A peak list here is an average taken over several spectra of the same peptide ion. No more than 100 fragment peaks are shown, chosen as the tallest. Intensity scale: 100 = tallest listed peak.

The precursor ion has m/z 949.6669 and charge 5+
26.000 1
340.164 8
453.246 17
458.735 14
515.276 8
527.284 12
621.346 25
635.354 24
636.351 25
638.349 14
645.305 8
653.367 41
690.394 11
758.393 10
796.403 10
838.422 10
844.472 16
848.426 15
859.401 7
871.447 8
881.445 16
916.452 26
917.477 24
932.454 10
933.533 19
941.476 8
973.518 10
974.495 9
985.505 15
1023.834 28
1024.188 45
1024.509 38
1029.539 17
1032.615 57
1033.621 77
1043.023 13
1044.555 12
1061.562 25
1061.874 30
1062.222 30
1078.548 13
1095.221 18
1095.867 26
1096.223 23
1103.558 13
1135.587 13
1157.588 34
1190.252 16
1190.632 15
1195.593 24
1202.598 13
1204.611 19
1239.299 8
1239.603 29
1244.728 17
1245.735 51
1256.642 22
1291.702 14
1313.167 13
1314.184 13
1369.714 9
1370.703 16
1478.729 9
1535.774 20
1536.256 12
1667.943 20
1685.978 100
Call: MQKEQLSALMDGETLDSELLNELAHNLEMQKTWESYHLIR, 90%
Modifications: none; Elemental formula: C205H327N55O68S3; Calculated mass: 4743.2983 Da; Explained intensity: 27%; Cleavages seen: 19 of 39
Identified fragments:
458.74 → b8^2
515.28 → b9^2
645.31 → b5
758.39 → b6
796.40 → y12^2
838.42 → b15^2
916.45 → b8
917.48 → y7
974.50 → y15^2
985.51 → y24^3
1023.83 → y25^3
1029.54 → b9
1043.02 → y16^2
1061.56 → y26^3
1078.55 → y17^2
1095.22 → y27^3
1103.56 → y8
1190.63 → y19-18^2
1195.59 → y30^3
1204.61 → y9
1239.30 → y31^3
1256.64 → y20^2
1313.17 → y21^2
1369.71 → y22^2

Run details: The specimen is from Escherichia coli. Fragmentation type: HCD.